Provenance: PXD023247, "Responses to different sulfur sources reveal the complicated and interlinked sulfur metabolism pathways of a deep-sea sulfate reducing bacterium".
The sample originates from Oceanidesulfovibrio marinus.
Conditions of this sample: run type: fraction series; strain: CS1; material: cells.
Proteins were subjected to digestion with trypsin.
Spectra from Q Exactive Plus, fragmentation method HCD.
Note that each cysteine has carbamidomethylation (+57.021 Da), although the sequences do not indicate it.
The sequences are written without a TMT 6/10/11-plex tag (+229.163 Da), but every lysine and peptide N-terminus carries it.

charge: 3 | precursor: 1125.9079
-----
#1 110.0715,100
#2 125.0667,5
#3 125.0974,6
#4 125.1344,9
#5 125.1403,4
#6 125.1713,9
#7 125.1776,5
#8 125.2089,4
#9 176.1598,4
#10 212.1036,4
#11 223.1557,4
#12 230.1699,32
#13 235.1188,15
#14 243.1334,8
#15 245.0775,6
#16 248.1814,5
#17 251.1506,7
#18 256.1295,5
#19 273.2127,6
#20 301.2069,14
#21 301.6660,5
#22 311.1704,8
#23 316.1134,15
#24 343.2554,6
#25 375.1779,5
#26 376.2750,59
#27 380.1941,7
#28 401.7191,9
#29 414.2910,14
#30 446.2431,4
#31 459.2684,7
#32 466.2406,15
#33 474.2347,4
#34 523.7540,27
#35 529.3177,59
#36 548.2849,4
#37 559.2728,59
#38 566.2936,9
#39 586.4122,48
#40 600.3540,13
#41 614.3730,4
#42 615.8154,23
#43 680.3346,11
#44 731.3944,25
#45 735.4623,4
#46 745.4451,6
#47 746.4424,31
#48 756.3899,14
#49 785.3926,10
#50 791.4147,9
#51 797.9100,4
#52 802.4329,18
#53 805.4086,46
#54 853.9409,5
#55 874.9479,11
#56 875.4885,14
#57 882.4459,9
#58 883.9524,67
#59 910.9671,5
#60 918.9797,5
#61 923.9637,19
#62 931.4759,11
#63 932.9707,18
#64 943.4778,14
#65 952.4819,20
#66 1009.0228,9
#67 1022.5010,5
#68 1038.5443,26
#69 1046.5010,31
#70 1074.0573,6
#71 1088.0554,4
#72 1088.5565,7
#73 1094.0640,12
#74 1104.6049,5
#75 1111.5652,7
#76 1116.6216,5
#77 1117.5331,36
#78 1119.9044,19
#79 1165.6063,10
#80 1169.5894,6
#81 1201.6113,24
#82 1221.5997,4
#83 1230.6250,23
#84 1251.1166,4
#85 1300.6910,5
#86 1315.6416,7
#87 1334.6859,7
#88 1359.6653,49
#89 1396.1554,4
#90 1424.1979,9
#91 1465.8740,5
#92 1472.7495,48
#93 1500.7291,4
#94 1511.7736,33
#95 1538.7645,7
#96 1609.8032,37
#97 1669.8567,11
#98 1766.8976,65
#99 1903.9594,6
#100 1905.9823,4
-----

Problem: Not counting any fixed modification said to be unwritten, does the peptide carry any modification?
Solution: None.

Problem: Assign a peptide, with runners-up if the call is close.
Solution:
#1 ALDAMAEDAIEIHPGTPNVYYECPIK: 99%

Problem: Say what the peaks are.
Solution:
376.2750	y_1
586.4122	y_3
746.4424	y_4
875.4885	y_5
1038.5443	y_6
1201.6113	y_7
1300.6910	y_8
1511.7736	y_10
756.3899	y_10++
1669.8567	y_12
1766.8976	y_13
883.9524	y_13++
1903.9594	y_14
952.4819	y_14++
1009.0228	y_15++
1165.6063	y_18++
1424.1979	y_23++
301.2069	b_1
414.2910	b_2
529.3177	b_3
600.3540	b_4
731.3944	b_5
802.4329	b_6
931.4759	b_7
1046.5010	b_8
1117.5331	b_9
1230.6250	b_10
1359.6653	b_11
1472.7495	b_12
1609.8032	b_13
805.4086	b_13++
853.9409	b_14++
882.4459	b_15++
932.9707	b_16++
1088.0554	b_19++
1169.5894	b_20++
1251.1166	b_21++
1315.6416	b_22++
1500.7291	b_25++
797.9100	y_11-H2O++
874.9479	y_13-H2O++
943.4778	y_14-H2O++
923.9637	b_16-H2O++
273.2127	a_1
1119.9044	precursor-H2O+++
212.1036	internal PN
223.1557	internal IH-CO
235.1188	internal HP
243.1334	internal IE
245.0775	internal ED
251.1506	internal IH
256.1295	internal PGT
311.1704	internal PNV
316.1134	internal AED
380.1941	internal EIH
474.2347	internal PNVY
566.2936	internal PGTPNV
110.0715	Imm-H
230.1699	tag ion
1088.5565	b_19++ 13C

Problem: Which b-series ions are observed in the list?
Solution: b1, b2, b3, b4, b5, b6, b7, b8, b9, b10, b11, b12, b13, b14, b15, b16, b19, b20, b21, b22 and b25.

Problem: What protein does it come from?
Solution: 2Fe-2S iron-sulfur cluster binding domain-containing protein (E8L03_11880, A0ABX6NH41), residues 313 to 338 (other genes whose proteins hold it: 1).